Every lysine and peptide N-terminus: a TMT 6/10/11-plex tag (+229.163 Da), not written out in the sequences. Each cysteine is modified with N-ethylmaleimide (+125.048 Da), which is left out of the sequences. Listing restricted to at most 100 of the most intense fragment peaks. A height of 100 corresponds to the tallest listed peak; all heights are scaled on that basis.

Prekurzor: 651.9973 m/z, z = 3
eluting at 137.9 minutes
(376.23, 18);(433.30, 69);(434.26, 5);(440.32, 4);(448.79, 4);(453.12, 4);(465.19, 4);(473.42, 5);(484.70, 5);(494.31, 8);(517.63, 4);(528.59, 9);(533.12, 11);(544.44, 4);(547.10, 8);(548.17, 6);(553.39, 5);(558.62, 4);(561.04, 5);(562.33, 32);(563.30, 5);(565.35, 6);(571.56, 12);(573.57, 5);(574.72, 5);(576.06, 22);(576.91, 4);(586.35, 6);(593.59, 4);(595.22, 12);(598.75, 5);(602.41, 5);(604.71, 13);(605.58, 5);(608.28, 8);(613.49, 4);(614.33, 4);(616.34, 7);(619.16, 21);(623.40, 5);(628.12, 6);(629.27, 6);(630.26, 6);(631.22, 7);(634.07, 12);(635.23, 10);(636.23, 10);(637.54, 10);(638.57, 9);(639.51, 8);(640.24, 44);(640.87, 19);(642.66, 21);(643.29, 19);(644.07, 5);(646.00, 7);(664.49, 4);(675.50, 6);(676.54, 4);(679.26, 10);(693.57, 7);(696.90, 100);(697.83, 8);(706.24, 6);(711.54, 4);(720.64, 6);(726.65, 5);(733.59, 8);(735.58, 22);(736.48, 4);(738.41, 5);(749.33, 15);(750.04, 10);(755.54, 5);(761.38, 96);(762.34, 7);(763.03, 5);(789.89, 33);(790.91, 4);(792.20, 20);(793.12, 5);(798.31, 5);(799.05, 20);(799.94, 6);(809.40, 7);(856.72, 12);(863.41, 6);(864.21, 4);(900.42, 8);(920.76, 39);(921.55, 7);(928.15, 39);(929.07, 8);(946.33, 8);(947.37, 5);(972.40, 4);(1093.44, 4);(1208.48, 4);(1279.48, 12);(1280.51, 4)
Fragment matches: 376.23 y1; 433.30 y2; 434.26 y2 13C; 547.10 b6++; 562.33 y3; 563.30 y3 13C; 604.71 b7++; 640.24 b8++; 675.50 y4; 696.90 b9++; 749.33 y11++; 761.38 b10++; 789.89 b11++; 946.33 b5; 947.37 b5 13C; 1093.44 b6; 1208.48 b7; 1279.48 b8; 1280.51 b8 13C
Ranked matches:
#1 CLEDMFDALEGK | 99%
PTMs: only the fixed ones
Chemical formula: C80[13C]8H138N16[15N]2O27S2
Calculated monoisotopic mass: 1952.9629 Da
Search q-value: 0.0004
Organism: Mus musculus
Precursor neutral mass: 1952.970 Da
Order taken from the database: L2-M5

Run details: Species of origin: Mus musculus. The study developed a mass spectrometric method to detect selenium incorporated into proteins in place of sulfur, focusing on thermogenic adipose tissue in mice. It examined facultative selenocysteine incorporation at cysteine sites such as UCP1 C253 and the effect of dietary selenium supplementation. For digestion, trypsin was used. Instrument: LTQ Orbitrap Velos, CID. Fragment tolerance: 0.5 m/z.